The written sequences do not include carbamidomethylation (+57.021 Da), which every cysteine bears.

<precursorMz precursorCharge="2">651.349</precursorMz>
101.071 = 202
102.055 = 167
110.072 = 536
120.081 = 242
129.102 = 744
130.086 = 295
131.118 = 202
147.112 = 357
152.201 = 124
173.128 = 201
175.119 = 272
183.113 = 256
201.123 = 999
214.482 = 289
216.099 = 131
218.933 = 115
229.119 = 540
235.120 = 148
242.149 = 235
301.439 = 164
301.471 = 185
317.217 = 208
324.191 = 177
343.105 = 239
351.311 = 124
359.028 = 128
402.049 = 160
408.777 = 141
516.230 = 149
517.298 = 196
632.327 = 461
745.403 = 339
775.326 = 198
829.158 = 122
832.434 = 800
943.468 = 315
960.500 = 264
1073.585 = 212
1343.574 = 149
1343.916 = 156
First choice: EVLQSLDAEAVK, probability 0.99
Formula: C56H96N14O21; Theoretical neutral mass: 1300.6874 Da; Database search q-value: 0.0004; Precursor neutral mass: 1300.683 Da
Interpreted peaks:
* 101.071 = imm(Q)
* 102.055 = a1
* 129.102 = y1-H2O
* 130.086 = y1-NH3
* 147.112 = y1
* 201.123 = a2
* 216.099 = internal QS
* 229.119 = b2
* 242.149 = internal LQ
* 317.217 = y3
* 324.191 = b3-H2O
* 517.298 = y5
* 632.327 = y6
* 745.403 = y7
* 832.434 = y8
* 943.468 = y9-NH3
* 960.500 = y9
* 1073.585 = y10

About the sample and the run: The origin of the sample is Sus scrofa domesticus. For digestion, trypsin was used. The mass spectrometer used was Q Exactive HF, with HCD as the fragmentation method.